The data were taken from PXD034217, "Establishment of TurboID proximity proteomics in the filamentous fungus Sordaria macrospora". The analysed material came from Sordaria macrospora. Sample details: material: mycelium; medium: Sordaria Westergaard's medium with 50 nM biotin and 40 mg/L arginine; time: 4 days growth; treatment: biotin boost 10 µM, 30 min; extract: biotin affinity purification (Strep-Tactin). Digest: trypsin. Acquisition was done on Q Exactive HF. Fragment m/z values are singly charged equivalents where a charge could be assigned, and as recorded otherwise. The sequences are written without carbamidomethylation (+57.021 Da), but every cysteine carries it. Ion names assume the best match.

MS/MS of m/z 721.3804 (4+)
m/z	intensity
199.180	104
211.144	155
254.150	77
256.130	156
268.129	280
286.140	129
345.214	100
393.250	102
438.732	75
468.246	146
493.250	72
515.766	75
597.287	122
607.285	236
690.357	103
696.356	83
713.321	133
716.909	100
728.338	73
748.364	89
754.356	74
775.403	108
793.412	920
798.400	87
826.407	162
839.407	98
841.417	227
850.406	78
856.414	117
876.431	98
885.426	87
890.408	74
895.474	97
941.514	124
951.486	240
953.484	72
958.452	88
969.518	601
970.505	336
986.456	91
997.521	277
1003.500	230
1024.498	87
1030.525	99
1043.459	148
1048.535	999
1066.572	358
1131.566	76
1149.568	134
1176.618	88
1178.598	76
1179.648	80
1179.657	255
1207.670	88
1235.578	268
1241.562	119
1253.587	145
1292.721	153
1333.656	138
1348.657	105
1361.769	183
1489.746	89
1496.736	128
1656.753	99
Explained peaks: none made
Potential peptides: no confident match
Observed mass: 2881.492 Da